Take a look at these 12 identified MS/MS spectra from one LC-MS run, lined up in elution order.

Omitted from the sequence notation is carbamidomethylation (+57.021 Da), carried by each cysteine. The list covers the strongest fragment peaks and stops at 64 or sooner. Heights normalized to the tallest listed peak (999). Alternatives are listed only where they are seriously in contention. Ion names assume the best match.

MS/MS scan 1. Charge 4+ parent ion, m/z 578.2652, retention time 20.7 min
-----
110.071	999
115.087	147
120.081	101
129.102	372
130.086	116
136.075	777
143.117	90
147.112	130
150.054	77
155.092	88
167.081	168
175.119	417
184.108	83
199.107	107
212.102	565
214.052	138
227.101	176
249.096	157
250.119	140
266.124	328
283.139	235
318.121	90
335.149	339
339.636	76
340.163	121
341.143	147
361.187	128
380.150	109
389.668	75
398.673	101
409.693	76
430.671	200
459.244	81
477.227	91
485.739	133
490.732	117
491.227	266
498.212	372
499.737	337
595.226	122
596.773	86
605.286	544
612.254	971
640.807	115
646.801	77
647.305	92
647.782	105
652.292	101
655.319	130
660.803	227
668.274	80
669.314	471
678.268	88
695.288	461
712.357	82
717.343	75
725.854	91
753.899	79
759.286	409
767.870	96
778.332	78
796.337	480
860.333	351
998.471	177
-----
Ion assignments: 175.119 = y(1) | 335.149 = y(2) | 498.212 = y(3) | 612.254 = y(4) | 759.286 = y(5) | 380.150 = y(5)²⁺ | 860.333 = y(6) | 430.671 = y(6)²⁺ | 266.124 = b(2) | 361.187 = b(6)²⁺ | 998.471 = b(8) | 499.737 = b(8)²⁺ | 605.286 = b(10)²⁺ | 640.807 = b(11)²⁺ | 669.314 = b(12)²⁺ | 725.854 = b(13)²⁺ | 318.121 = y(2)-NH3 | 595.226 = y(4)-NH3 | 695.288 = y(5)-CH4SO | 796.337 = y(6)-CH4SO | 398.673 = y(6)-CH4SO²⁺ | 647.782 = y(11)-H2O²⁺ | 249.096 = b(2)-NH3 | 409.693 = b(7)-NH3²⁺ | 490.732 = b(8)-H2O²⁺ | 491.227 = b(8)-NH3²⁺ | 596.773 = b(10)-NH3²⁺ | 660.803 = b(12)-NH3²⁺ | 717.343 = b(13)-NH3²⁺ | 767.870 = b(14)-NH3²⁺ | 184.108 = int PN-CO | 199.107 = int TP | 212.102 = int PN | 227.101 = int PE | 283.139 = int PNA | 340.163 = int PNAG | 341.143 = int PEN | 110.071 = imm. H | 136.075 = imm. Y
Hits: {"HQKTPENYPNAGLTM[Oxidation]NYCR": 0.99}
Intensity explained: 80%; Bond coverage: 12 of 18; Protein match: Plasminogen (PLG, P00747)

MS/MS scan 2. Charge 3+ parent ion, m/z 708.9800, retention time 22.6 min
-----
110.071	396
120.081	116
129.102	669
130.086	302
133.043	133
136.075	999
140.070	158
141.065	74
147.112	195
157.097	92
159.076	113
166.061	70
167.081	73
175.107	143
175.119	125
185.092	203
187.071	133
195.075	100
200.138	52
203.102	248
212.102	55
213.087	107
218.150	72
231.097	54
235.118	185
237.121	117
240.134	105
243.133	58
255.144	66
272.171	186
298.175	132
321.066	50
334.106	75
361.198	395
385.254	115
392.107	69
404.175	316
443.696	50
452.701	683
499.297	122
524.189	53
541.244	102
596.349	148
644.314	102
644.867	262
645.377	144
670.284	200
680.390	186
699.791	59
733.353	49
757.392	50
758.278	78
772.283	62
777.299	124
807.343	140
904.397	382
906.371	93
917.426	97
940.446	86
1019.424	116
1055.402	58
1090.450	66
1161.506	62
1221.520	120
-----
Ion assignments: 147.112 = y(1) | 218.150 = y(2) | 541.244 = y(4) | 670.284 = y(5) | 807.343 = y(6) | 404.175 = y(6)²⁺ | 904.397 = y(7) | 452.701 = y(7)²⁺ | 1019.424 = y(8) | 1090.450 = y(9) | 1161.506 = y(10) | 203.102 = b(2) | 733.353 = b(6) | 1221.520 = b(11) | 129.102 = y(1)-H2O | 130.086 = y(1)-NH3 | 200.138 = y(2)-H2O | 443.696 = y(7)-H2O²⁺ | 185.092 = b(2)-H2O | 298.175 = b(3)-H2O | 175.107 = a(2) | 159.076 = int AD-CO | 187.071 = int AD | 213.087 = int DP | 235.118 = int PH | 243.133 = int LE | 321.066 = int CC | 392.107 = int CCA | 524.189 = int PHEC | 110.071 = imm. H | 133.043 = imm. C(cam) | 136.075 = imm. Y
Hits: {"TTLEKCCAAADPHECYAK": 0.99}
Intensity explained: 64%; Bond coverage: 11 of 17; Protein match: Albumin (ALB, P02768)

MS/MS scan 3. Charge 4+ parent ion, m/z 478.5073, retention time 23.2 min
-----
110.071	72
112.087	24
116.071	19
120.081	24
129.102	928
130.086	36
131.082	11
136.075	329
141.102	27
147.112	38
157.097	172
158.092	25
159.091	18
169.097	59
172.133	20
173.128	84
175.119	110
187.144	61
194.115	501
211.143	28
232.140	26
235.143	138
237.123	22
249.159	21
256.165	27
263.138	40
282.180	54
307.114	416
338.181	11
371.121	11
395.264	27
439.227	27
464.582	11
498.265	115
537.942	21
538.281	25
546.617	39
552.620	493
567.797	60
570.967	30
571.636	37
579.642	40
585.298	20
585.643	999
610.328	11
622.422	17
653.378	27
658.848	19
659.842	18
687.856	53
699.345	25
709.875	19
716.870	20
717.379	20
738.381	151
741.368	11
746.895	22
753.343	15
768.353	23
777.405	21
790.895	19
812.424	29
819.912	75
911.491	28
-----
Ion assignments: 175.119 = y(1) | 338.181 = y(2) | 439.227 = y(3) | 768.353 = y(6) | 567.797 = y(9)²⁺ | 464.582 = y(11)³⁺ | 746.895 = y(12)²⁺ | 498.265 = y(12)³⁺ | 552.620 = y(13)³⁺ | 585.643 = y(14)³⁺ | 157.097 = b(2) | 256.165 = b(3) | 579.642 = b(15)³⁺ | 158.092 = y(1)-NH3 | 687.856 = y(11)-NH3²⁺ | 738.381 = y(12)-NH3²⁺ | 819.912 = y(13)-NH3²⁺ | 129.102 = a(2) | 211.143 = int PL | 235.143 = int VY-CO | 263.138 = int VY | 112.087 = imm. R-NH3 | 136.075 = imm. Y
Hits: {"GVVYTTRPLREAETYR": 0.99}
Intensity explained: 66%; Bond coverage: 9 of 15; Protein match: Hemicentin-1 (HMCN1, Q96RW7)

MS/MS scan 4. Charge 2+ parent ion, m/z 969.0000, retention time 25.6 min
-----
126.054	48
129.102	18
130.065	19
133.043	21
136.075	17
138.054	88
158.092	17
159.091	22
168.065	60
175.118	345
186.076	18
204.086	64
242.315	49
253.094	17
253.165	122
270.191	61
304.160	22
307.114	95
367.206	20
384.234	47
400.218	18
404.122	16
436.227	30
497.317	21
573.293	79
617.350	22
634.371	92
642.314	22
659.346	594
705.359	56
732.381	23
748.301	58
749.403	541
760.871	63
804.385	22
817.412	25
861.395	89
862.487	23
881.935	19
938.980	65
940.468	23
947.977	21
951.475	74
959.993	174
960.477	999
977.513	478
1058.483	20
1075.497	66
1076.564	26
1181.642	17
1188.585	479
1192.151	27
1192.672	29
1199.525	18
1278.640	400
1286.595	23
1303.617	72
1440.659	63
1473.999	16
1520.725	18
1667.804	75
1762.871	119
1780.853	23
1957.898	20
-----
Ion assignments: 175.118 = y(1) | 304.160 = y(2) | 659.346 = y(5) | 861.395 = y(7) | 960.477 = y(8) | 1075.497 = y(9) | 1188.585 = y(10) | 1303.617 = y(11) | 1440.659 = y(12) | 1667.804 = y(14) | 270.191 = b(2) | 384.234 = b(3) | 497.317 = b(4) | 634.371 = b(5) | 749.403 = b(6) | 862.487 = b(7) | 977.513 = b(8) | 1076.564 = b(9) | 1278.640 = b(11) | 1520.725 = b(13) | 760.871 = b(13)²⁺ | 817.412 = b(14)²⁺ | 1762.871 = b(15) | 881.935 = b(15)²⁺ | 158.092 = y(1)-NH3 | 400.218 = y(3)-NH3 | 642.314 = y(5)-NH3 | 1058.483 = y(9)-NH3 | 1286.595 = y(11)-NH3 | 253.165 = b(2)-NH3 | 367.206 = b(3)-NH3 | 617.350 = b(5)-NH3 | 732.381 = b(6)-NH3 | 959.993 = prec-H2O²⁺ | 253.094 = int HD
Hits: {"LRNLHDLDVSDNQLER": 0.99}
Intensity explained: 82%; Bond coverage: 12 of 15; Protein match: Vasorin (VASN, Q6EMK4)

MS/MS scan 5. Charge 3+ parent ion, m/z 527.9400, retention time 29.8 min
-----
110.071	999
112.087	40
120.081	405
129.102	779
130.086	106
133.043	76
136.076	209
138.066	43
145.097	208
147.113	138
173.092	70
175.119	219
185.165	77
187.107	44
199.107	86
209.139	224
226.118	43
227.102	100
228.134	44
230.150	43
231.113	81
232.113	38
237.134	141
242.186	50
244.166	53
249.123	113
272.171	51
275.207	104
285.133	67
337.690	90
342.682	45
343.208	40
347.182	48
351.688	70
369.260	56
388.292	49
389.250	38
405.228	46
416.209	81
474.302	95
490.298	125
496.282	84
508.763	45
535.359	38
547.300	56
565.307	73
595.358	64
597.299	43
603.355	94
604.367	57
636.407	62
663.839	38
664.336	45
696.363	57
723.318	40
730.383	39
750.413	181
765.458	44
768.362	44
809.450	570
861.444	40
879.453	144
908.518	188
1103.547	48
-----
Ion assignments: 175.119 = y(1) | 474.302 = y(4) | 750.413 = y(6) | 879.453 = y(7) | 508.763 = y(8)²⁺ | 1103.547 = y(9) | 237.134 = b(2) | 565.307 = b(5) | 351.688 = b(6)²⁺ | 416.209 = b(7)²⁺ | 369.260 = y(3)-H2O | 861.444 = y(7)-H2O | 663.839 = y(11)-H2O²⁺ | 664.336 = y(11)-NH3²⁺ | 347.182 = b(3)-H2O | 547.300 = b(5)-H2O | 342.682 = b(6)-H2O²⁺ | 209.139 = a(2) | 228.134 = int VQ | 110.071 = imm. H | 112.087 = imm. R-NH3 | 120.081 = imm. F
Hits: {"HVQLSHEFESLVR with an M+1 precursor": 0.90}
Intensity explained: 42%; Bond coverage: 7 of 12; Protein match: Aromatic-L-amino-acid decarboxylase (DDC, P20711)

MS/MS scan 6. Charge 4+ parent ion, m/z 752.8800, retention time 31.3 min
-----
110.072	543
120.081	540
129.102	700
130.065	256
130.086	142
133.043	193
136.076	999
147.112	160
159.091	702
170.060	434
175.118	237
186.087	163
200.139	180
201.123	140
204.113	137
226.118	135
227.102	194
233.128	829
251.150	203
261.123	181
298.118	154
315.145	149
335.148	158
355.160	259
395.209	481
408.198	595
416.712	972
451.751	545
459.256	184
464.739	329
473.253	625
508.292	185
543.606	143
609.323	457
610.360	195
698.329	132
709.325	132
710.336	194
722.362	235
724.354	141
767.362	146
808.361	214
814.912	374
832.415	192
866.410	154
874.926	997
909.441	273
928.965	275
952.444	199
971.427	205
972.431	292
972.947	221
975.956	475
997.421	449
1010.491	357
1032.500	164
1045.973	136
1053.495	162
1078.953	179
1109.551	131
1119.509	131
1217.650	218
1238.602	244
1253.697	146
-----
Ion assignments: 147.112 = y(1) | 724.354 = y(5) | 909.441 = y(7) | 1010.491 = y(8) | 1109.551 = y(9) | 1238.602 = y(10) | 874.926 = y(15)²⁺ | 975.956 = y(17)²⁺ | 1032.500 = y(18)²⁺ | 832.415 = b(7) | 416.712 = b(7)²⁺ | 473.253 = b(8)²⁺ | 129.102 = y(1)-H2O | 130.086 = y(1)-NH3 | 866.410 = y(15)-NH3²⁺ | 408.198 = b(7)-NH3²⁺ | 464.739 = b(8)-NH3²⁺ | 355.160 = int PEQ | 110.072 = imm. H | 136.076 = imm. Y
Hits: {"[Carbamyl]-HRQGPVNLLSDPEQGVEVTGQYEREK": 0.90}
Intensity explained: 43%; Bond coverage: 10 of 25; Protein match: Inter-alpha-trypsin inhibitor heavy chain H4 (ITIH4, Q14624)

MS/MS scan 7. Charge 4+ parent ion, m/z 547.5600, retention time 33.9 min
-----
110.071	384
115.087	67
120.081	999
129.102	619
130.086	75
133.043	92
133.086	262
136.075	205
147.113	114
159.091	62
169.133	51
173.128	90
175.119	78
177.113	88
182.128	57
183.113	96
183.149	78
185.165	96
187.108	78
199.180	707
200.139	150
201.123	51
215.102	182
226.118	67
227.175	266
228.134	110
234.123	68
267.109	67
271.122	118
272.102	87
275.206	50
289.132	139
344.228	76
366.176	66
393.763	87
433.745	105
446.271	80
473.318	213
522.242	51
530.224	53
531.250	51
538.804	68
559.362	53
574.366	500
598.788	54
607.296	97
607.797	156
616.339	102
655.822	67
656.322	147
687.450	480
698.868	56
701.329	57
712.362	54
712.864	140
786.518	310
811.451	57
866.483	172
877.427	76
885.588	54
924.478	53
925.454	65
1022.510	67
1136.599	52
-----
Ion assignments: 147.113 = y(1) | 473.318 = y(4) | 574.366 = y(5) | 687.450 = y(6) | 344.228 = y(6)²⁺ | 786.518 = y(7) | 393.763 = y(7)²⁺ | 885.588 = y(8) | 811.451 = y(15)²⁺ | 616.339 = y(17)³⁺ | 227.175 = b(2) | 924.478 = b(8) | 129.102 = y(1)-H2O | 130.086 = y(1)-NH3 | 200.139 = y(3)-NH3²⁺ | 199.180 = a(2) | 187.108 = int SV | 226.118 = int PQ | 228.134 = int LN | 120.081 = imm. F
Hits: {"LLNPQDKDGSFSVVITGLRK": 0.99}
Intensity explained: 55%; Bond coverage: 10 of 19; Protein match: Polymeric immunoglobulin receptor (PIGR, P01833)

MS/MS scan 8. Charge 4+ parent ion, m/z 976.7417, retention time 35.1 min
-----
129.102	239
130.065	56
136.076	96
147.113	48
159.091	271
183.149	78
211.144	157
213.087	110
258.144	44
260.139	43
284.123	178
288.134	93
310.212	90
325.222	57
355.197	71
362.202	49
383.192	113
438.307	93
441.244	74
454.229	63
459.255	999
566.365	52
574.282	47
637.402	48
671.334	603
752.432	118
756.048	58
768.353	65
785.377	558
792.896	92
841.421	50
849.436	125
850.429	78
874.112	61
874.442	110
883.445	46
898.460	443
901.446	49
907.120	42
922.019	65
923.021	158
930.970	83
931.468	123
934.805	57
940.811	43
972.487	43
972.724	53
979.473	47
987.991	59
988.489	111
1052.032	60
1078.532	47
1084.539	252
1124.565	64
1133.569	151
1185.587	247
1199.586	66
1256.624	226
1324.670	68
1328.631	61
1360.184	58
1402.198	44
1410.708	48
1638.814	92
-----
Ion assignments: 147.113 = y(1) | 362.202 = y(3) | 459.255 = y(4) | 574.282 = y(5) | 671.334 = y(6) | 785.377 = y(7) | 898.460 = y(8) | 1084.539 = y(9) | 1185.587 = y(10) | 1256.624 = y(11) | 1638.814 = y(15) | 901.446 = y(16)²⁺ | 211.144 = b(2) | 310.212 = b(3) | 438.307 = b(4) | 566.365 = b(5) | 637.402 = b(6) | 752.432 = b(7) | 1199.586 = b(12) | 1328.631 = b(13) | 792.896 = b(15)²⁺ | 849.436 = b(16)²⁺ | 930.970 = b(17)²⁺ | 987.991 = b(18)²⁺ | 1052.032 = b(19)²⁺ | 1133.569 = b(20)²⁺ | 756.048 = b(20)³⁺ | 1324.670 = b(24)²⁺ | 883.445 = b(24)³⁺ | 1360.184 = b(25)²⁺ | 907.120 = b(25)³⁺ | 1410.708 = b(26)²⁺ | 940.811 = b(26)³⁺ | 1078.532 = b(29)³⁺ | 129.102 = y(1)-H2O | 258.144 = y(2)-NH3 | 441.244 = y(4)-H2O | 768.353 = y(7)-NH3 | 979.473 = b(18)-NH3²⁺ | 1124.565 = b(20)-H2O²⁺ | 1402.198 = b(26)-NH3²⁺ | 183.149 = a(2) | 972.487 = prec-NH3⁴⁺ | 213.087 = int PD | 260.139 = int TW-CO | 284.123 = int PDA | 288.134 = int TW | 325.222 = int PVK | 383.192 = int PDAV | 454.229 = int PDAVA | 136.076 = imm. Y | 159.091 = imm. W | 931.468 = b(17)²⁺ isotope | 988.489 = b(18)²⁺ isotope
Hits: {"IPVKQADSGSSEEKQLYNKYPDAVATWLNPDPSQK": 0.99}
Intensity explained: 91%; Bond coverage: 24 of 34; Protein match: Osteopontin (SPP1, P10451)

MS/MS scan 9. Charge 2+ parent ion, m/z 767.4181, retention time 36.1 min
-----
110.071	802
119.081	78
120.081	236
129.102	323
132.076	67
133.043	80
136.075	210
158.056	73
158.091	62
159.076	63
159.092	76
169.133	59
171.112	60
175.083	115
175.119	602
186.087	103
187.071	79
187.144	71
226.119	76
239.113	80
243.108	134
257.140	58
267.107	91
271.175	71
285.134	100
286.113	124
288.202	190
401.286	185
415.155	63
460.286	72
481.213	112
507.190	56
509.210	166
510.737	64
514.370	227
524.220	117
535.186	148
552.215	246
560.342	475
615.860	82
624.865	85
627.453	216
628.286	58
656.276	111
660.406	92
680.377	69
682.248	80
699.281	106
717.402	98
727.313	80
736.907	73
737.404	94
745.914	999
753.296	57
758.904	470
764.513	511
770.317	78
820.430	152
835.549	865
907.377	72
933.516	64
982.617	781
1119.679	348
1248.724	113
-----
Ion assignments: 175.119 = y(1) | 288.202 = y(2) | 401.286 = y(3) | 514.370 = y(4) | 627.453 = y(5) | 764.513 = y(6) | 835.549 = y(7) | 982.617 = y(8) | 1119.679 = y(9) | 560.342 = y(9)²⁺ | 1248.724 = y(10) | 624.865 = y(10)²⁺ | 717.402 = y(12)²⁺ | 158.056 = b(2) | 286.113 = b(3) | 415.155 = b(4) | 552.215 = b(5) | 699.281 = b(6) | 770.317 = b(7) | 907.377 = b(8) | 510.737 = b(9)²⁺ | 158.091 = y(1)-NH3 | 271.175 = y(2)-NH3 | 615.860 = y(10)-H2O²⁺ | 680.377 = y(11)-NH3²⁺ | 535.186 = b(5)-NH3 | 753.296 = b(7)-NH3 | 524.220 = a(5) | 758.904 = prec-NH3²⁺ | 186.087 = int GQ | 239.113 = int EH-CO | 257.140 = int HF-CO | 267.107 = int EH | 285.134 = int HF | 110.071 = imm. H | 120.081 = imm. F
Hits: {"[Carbamyl]-GGQEHFAHLLILR": 0.99}
Intensity explained: 69%; Bond coverage: 12 of 12; Protein match: Alpha-1-acid glycoprotein 1 (ORM1, P02763)

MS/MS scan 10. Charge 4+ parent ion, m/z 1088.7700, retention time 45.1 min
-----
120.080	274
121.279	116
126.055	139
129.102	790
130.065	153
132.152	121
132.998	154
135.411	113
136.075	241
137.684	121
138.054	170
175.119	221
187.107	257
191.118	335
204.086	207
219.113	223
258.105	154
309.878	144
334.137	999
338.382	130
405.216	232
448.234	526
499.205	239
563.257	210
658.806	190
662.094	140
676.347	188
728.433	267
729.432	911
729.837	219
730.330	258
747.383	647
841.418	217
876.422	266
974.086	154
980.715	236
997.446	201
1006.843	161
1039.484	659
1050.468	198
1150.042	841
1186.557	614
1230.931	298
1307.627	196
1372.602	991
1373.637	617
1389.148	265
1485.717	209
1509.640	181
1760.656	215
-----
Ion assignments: 175.119 = y(1) | 448.234 = y(3) | 563.257 = y(4) | 676.347 = y(5) | 747.383 = y(6) | 876.422 = y(7) | 1039.484 = y(8) | 1186.557 = y(9) | 1372.602 = y(11) | 1485.717 = y(12) | 1150.042 = y(19)²⁺ | 219.113 = b(2) | 334.137 = b(3) | 729.837 = b(13)-H2O²⁺ | 730.330 = b(13)-NH3²⁺ | 191.118 = a(2) | 187.107 = int SV | 120.080 = imm. F | 136.075 = imm. Y
Hits: {"AFDVNDEKNWGLSVYADKPETTKEQLGEFYEALDCLR with an M+1 precursor": 0.85, "another sequence or form": 0.15}
Intensity explained: 52%; Bond coverage: 13 of 36; Protein match: Alpha-1-acid glycoprotein 1 (ORM1, P02763)

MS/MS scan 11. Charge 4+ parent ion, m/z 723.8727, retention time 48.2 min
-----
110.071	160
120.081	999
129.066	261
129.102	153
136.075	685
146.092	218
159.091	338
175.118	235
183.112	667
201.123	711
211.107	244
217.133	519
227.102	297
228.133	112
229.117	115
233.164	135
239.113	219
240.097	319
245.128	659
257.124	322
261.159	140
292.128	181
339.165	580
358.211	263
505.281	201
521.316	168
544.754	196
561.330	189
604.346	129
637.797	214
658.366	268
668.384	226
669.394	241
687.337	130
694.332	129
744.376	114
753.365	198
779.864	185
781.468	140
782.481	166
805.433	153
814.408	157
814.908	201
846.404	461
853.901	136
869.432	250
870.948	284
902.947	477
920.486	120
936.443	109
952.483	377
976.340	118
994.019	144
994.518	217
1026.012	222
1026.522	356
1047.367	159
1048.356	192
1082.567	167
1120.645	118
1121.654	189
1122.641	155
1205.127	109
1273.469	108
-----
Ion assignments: 175.118 = y(1) | 869.432 = y(7) | 753.365 = y(12)²⁺ | 846.404 = y(13)²⁺ | 902.947 = y(14)²⁺ | 952.483 = y(15)²⁺ | 1026.012 = y(16)²⁺ | 1082.567 = y(17)²⁺ | 229.117 = b(2) | 658.366 = y(6)-CH4SO | 805.433 = y(7)-CH4SO | 687.337 = y(11)-NH3²⁺ | 814.408 = y(13)-CH4SO²⁺ | 870.948 = y(14)-CH4SO²⁺ | 920.486 = y(15)-CH4SO²⁺ | 994.019 = y(16)-CH4SO²⁺ | 211.107 = b(2)-H2O | 339.165 = b(3)-H2O | 201.123 = a(2) | 358.211 = int PFL | 505.281 = int PFLF | 604.346 = int PFLFV | 110.071 = imm. H | 120.081 = imm. F | 159.091 = imm. W | 814.908 = y(13)-CH4SO²⁺ isotope | 994.518 = y(16)-CH4SO²⁺ isotope | 1026.522 = y(16)²⁺ isotope
Hits: {"EVQQPFLFVLWDQQHKFPVFM[Oxidation]GR": 0.90}
Intensity explained: 50%; Bond coverage: 9 of 22; Protein match: Plasma protease C1 inhibitor (SERPING1, P05155)

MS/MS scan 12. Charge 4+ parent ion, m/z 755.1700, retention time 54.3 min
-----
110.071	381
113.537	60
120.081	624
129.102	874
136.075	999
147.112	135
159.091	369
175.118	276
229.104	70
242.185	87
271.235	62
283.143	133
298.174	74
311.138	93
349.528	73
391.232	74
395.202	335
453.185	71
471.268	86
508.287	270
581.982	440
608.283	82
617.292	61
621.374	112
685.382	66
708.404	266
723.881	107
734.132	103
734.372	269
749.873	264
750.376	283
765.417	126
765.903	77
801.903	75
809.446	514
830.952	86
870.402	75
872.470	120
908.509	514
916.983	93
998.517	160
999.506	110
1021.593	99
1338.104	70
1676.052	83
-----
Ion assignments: 175.118 = y(1) | 395.202 = y(3) | 508.287 = y(4) | 621.374 = y(5) | 708.404 = y(6) | 809.446 = y(7) | 908.509 = y(8) | 1021.593 = y(9) | 723.881 = b(14)²⁺ | 830.952 = b(16)²⁺ | 916.983 = b(18)²⁺ | 998.517 = b(19)²⁺ | 765.417 = b(15)-H2O²⁺ | 765.903 = b(15)-NH3²⁺ | 872.470 = b(17)-H2O²⁺ | 298.174 = int PVT | 110.071 = imm. H | 136.075 = imm. Y
Hits: {"VIHSELQGGNKSPVTLTAYIVTSLLGYR with an M+1 precursor": 0.90}
Intensity explained: 49%; Bond coverage: 11 of 27; Protein match: CD109 antigen (CD109, Q6YHK3)

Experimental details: The specimen is from Homo sapiens. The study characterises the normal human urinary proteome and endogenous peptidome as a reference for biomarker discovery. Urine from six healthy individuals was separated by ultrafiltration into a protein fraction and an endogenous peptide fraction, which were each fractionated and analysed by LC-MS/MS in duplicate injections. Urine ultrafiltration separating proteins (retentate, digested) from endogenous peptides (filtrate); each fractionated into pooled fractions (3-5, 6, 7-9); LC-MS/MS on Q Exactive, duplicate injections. The sample: material: urine; clinical group: healthy; extract: protein fraction (ultrafiltration retentate, digested); fraction: fraction 7-9; method: LC-MS/MS, Q Exactive. MS2 fragmentation method: HCD.